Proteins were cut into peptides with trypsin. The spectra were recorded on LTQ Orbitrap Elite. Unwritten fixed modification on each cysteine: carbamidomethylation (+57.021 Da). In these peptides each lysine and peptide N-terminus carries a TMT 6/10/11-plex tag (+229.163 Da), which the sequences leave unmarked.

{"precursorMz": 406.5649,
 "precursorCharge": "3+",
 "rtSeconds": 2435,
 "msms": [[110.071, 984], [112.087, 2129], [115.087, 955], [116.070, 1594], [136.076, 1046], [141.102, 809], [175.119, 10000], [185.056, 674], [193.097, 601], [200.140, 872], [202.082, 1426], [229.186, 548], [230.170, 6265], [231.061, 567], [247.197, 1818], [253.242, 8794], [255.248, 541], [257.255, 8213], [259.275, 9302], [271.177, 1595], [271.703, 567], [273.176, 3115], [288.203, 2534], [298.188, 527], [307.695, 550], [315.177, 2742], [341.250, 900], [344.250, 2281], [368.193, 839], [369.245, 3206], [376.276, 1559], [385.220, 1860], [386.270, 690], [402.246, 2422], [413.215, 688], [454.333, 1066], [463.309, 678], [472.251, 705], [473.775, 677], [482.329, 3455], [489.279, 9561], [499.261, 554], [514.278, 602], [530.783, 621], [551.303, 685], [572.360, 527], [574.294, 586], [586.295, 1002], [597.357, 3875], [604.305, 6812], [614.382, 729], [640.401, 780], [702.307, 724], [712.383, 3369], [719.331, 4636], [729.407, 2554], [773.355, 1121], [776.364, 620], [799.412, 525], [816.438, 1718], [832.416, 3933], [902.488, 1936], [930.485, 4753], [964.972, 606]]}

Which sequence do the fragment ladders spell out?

The precursor at m/z 406.5649, charge 3+, has a neutral mass of 1216.673 Da.

For the y series, read from the C-terminus and start from water plus a proton (19.018):
y1 175.119: +156.101 = R
y2 288.203: +113.084 = L/I
y3 402.246: +114.043 = N
y4 489.279: +87.033 = S
y5 604.305: +115.026 = D
y6 719.331: +115.026 = D
y7 832.416: +113.085 = L/I
The last y ion falls 385.26 short of MH+, which corresponds to R with the terminal +229.16

Take a proton (1.007) as the start and read the b series from the N-terminus:
b1 386.270: +385.263 = R with the terminal +229.16
b3 614.382: +228.112 = a gap (could be D + L/I, or E + V, or M + P, in either order)
b4 729.407: +115.025 = D
b5 816.438: +87.031 = S
b6 930.485: +114.047 = N
What remains between the final b ion and the whole peptide (MH+, less water)? 269.18 = a gap (could be L/I + R, in either order)

The assignment is RIDDSNIR, and calculation gives its mass as 1216.673 Da. The mass differences alone cannot distinguish L from I.

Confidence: secure, 99%
What each peak is:
ion	m/z
imm(R-NH3)	112.087
y1	175.119
internal SN	202.082
whole tag	230.170
internal DD	231.061
y2-NH3	271.177
y2	288.203
b3 2+	307.695
y3-NH3	385.220
b1	386.270
y3	402.246
y4-NH3	472.251
b2-NH3	482.329
y4	489.279
y5-H2O	586.295
b3-NH3	597.357
y5	604.305
b3	614.382
y6-NH3	702.307
b4-NH3	712.383
y6	719.331
b4	729.407
b5-NH3	799.412
b5	816.438
y7	832.416
a6	902.488
b6	930.485